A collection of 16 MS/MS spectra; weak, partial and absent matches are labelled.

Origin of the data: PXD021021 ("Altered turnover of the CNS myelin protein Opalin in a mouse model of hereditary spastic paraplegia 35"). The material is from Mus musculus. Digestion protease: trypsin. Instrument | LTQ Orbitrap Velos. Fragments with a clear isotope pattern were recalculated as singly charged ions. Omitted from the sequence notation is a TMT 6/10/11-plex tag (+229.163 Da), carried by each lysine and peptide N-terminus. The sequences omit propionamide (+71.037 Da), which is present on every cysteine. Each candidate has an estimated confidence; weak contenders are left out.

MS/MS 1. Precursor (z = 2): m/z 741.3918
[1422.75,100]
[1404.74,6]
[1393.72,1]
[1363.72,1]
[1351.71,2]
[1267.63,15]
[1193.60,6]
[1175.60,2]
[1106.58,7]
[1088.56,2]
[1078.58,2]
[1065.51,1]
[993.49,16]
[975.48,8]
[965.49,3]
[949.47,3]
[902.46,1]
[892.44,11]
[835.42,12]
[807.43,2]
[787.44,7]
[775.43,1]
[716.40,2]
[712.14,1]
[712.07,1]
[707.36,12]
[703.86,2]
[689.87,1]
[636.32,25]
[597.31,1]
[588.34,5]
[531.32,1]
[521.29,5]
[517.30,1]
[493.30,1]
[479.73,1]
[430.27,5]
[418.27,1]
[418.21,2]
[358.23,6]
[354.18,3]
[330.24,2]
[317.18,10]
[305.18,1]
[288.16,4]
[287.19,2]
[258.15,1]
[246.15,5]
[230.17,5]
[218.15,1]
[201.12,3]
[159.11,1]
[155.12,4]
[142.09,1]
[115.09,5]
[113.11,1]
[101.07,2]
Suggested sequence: none found

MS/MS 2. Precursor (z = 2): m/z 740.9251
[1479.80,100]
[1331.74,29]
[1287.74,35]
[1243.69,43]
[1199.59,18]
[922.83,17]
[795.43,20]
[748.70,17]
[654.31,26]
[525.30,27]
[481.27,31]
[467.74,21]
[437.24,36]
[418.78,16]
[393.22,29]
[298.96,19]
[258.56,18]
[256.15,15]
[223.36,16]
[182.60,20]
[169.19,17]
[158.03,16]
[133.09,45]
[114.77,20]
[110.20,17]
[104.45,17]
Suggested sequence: no peptide assigned

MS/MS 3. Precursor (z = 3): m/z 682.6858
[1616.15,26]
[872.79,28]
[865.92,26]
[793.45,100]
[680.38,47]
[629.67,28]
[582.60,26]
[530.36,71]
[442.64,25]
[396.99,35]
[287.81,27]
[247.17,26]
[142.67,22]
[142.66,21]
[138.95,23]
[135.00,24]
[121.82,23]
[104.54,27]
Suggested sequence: none found

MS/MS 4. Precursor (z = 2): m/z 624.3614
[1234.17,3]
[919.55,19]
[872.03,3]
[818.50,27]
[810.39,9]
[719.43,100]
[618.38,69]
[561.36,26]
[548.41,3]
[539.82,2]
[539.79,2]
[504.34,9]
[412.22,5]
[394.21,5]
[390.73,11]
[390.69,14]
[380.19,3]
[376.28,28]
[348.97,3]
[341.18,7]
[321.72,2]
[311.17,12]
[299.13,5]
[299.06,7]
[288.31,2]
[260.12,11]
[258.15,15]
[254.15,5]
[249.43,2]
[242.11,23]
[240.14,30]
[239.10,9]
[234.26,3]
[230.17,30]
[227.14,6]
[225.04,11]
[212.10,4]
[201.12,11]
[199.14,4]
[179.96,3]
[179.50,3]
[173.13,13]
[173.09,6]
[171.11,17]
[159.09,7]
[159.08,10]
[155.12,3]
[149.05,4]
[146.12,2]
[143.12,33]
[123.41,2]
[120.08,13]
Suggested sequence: not identified

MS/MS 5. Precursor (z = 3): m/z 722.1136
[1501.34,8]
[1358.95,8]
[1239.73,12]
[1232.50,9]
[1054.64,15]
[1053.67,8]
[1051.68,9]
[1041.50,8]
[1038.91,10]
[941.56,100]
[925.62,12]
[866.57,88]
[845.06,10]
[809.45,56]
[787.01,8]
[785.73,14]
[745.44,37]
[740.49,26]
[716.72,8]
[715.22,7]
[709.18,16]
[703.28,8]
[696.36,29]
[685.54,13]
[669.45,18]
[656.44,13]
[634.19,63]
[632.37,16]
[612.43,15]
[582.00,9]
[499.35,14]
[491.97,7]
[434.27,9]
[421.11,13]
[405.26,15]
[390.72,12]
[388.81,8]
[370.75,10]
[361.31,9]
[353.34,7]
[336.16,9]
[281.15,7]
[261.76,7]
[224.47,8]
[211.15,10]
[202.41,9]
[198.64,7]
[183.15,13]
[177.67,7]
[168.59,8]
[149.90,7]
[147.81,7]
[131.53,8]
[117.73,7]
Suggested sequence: unknown

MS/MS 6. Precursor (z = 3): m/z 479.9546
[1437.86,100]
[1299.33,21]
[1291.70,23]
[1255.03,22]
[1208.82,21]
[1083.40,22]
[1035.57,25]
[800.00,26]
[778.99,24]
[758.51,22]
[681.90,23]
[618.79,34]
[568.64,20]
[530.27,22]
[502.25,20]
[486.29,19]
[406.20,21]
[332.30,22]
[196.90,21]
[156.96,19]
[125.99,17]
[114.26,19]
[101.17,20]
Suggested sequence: unidentified

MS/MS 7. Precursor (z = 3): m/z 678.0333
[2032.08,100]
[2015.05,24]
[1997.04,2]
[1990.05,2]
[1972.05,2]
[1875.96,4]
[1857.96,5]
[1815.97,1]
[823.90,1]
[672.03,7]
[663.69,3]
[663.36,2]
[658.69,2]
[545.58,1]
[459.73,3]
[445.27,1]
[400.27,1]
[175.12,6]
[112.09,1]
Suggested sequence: not identified

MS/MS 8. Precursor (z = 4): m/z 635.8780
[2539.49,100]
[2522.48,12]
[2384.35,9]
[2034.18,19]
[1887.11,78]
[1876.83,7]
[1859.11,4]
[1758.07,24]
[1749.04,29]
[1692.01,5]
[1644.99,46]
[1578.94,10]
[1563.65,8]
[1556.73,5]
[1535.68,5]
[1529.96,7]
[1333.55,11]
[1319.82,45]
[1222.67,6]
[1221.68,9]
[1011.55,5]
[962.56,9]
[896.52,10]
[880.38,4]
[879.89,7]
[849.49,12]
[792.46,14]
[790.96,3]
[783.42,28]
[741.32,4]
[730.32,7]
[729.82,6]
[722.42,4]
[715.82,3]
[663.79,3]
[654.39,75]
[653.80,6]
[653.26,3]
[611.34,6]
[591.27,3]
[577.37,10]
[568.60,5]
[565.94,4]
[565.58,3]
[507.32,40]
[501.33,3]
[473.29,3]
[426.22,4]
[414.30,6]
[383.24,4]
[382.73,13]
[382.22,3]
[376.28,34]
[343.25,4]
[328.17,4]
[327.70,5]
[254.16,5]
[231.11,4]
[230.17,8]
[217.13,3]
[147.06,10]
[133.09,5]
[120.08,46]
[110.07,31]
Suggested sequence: no reliable match

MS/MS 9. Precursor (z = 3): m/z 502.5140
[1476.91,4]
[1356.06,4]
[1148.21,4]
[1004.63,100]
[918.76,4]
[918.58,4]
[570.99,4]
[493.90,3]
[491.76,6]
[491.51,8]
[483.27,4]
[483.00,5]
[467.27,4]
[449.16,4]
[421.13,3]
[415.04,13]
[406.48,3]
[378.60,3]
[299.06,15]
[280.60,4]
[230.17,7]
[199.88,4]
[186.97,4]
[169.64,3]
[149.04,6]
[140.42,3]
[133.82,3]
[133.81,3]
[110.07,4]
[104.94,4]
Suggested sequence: unidentified

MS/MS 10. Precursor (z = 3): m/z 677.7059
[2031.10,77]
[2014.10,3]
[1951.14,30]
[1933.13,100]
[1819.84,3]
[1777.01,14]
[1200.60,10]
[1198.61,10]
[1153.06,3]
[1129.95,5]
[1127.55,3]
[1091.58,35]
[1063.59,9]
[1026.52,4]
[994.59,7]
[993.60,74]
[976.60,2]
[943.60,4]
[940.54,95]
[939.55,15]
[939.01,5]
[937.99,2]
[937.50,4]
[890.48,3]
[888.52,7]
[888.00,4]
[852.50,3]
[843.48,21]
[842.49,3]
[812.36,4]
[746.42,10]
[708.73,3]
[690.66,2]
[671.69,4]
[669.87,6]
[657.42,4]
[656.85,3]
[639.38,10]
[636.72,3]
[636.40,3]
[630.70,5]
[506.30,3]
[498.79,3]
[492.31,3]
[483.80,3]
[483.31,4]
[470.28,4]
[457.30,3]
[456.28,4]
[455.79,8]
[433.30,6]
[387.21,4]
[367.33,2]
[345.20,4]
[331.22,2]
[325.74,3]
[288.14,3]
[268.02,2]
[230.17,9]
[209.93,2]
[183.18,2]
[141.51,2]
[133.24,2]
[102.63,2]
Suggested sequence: not identified

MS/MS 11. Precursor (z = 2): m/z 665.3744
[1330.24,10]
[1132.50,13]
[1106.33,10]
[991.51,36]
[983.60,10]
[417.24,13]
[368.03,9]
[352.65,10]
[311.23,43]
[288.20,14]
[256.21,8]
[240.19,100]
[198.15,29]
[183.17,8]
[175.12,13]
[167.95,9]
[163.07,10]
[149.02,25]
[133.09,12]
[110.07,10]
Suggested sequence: unidentified

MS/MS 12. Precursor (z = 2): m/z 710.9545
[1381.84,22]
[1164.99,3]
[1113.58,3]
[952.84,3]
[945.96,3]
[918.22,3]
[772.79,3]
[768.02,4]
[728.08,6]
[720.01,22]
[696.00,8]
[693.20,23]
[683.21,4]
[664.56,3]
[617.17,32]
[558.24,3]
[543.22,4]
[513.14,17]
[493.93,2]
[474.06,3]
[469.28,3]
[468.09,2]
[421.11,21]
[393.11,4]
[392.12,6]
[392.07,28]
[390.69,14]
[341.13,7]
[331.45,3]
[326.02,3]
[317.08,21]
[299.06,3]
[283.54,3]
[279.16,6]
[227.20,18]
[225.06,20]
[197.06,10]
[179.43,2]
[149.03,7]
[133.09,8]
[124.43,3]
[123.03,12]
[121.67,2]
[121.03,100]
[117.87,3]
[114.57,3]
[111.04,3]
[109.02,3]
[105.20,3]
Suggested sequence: unassigned

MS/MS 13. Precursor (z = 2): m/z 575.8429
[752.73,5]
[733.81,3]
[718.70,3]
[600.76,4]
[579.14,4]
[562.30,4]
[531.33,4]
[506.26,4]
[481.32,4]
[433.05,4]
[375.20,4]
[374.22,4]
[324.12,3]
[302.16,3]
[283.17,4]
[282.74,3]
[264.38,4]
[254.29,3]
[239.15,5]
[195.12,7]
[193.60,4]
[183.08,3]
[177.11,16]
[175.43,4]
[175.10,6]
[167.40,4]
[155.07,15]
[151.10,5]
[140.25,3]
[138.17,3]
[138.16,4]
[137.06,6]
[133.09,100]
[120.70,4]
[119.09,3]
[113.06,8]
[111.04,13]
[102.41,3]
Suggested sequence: not identified

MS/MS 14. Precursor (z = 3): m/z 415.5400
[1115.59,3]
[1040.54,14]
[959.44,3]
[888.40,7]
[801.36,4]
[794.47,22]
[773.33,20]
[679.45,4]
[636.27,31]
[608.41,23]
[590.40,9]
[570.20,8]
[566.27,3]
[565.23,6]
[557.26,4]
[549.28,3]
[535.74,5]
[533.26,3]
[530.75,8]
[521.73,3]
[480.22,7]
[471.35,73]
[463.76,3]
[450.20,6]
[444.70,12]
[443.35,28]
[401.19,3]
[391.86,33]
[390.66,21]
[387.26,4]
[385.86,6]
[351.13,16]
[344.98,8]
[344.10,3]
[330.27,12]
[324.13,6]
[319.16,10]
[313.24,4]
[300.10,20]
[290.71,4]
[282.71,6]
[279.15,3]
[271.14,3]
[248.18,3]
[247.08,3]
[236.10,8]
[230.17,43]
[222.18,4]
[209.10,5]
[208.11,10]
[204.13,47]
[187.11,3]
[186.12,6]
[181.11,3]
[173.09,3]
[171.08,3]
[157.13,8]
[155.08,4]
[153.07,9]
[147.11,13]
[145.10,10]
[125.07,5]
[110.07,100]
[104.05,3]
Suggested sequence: unidentified

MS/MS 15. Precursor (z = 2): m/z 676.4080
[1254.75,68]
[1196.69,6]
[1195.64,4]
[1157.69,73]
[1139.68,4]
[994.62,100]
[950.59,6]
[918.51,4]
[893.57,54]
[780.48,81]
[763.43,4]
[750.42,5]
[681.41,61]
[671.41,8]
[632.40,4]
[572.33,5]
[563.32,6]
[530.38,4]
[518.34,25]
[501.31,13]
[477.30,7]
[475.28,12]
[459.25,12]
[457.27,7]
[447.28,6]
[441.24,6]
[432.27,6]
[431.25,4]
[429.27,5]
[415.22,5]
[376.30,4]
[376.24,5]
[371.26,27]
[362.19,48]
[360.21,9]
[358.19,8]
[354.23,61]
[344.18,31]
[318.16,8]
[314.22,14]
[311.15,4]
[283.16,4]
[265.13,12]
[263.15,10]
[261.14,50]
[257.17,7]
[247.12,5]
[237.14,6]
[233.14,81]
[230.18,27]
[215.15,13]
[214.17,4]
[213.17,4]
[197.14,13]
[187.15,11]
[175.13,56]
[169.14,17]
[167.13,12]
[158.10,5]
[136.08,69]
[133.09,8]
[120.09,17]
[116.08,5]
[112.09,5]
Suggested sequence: none found

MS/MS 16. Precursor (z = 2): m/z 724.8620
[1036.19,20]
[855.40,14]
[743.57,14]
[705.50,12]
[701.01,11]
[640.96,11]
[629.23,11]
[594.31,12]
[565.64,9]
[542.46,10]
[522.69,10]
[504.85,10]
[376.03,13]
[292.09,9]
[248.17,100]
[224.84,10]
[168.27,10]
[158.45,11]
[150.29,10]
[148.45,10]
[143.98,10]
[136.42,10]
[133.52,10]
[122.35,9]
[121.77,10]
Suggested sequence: unknown